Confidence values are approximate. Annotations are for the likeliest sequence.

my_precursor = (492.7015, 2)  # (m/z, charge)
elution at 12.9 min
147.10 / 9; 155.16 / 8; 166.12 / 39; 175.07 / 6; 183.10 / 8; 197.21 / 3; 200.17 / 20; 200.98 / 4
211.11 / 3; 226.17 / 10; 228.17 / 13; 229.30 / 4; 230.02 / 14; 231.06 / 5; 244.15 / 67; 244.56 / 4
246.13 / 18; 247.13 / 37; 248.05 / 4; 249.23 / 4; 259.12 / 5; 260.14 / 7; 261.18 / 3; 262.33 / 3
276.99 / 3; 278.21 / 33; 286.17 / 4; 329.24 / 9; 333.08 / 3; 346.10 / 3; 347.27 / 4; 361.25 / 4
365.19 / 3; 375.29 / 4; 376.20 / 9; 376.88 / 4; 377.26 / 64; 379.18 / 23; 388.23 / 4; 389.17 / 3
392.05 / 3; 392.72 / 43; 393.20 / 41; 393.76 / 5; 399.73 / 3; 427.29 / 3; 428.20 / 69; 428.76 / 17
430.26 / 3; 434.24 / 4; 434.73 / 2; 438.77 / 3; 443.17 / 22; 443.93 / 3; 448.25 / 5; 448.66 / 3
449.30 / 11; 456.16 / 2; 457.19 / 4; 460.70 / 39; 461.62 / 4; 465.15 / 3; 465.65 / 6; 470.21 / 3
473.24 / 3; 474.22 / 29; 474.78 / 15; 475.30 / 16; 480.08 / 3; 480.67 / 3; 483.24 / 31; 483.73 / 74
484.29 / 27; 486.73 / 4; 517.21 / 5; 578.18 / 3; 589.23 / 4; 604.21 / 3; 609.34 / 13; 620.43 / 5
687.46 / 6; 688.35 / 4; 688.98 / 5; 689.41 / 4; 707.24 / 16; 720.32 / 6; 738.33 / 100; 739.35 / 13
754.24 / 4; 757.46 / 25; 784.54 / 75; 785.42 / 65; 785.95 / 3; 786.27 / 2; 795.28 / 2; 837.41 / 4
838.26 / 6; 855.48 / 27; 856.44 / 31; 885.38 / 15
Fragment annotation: 147.10 y1 | 247.13 b2 | 260.14 y2-H2O | 278.21 y2 | 376.20 b3 | 443.17 y7^2 | 473.24 b4-H2O | 483.73 precursor-H2O^2 | 578.18 b5 | 609.34 y5 | 707.24 b6 | 720.32 y6-H2O | 738.33 y6 | 739.35 y6+i | 838.26 b7 | 885.38 y7
ID: VM(+15.99)EDSEMK
How sure: 99%
Mods: oxidation on M2
Formula: C38H65N9O17S2
Monoisotopic mass: 983.3940 Da
Error: -5.6 ppm
Explained intensity: 26%
Backbone bonds with an ion: 6 of 7
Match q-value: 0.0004
Protein: Uncharacterized protein (AB1Y20_014575, A0AB34IES0)
Neutral mass: 983.388 Da

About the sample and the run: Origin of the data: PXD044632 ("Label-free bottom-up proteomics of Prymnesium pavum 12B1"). Taxonomy: Prymnesium parvum. Sample conditions: strain: 12B1; material: lyophilized cell pellet; extract: tryptic peptides (urea/SDS lysate). Peptides were generated by digestion with trypsin. Fragmentation: CID; instrument: Orbitrap Fusion. Expect fragment mass errors of up to 0.5 m/z.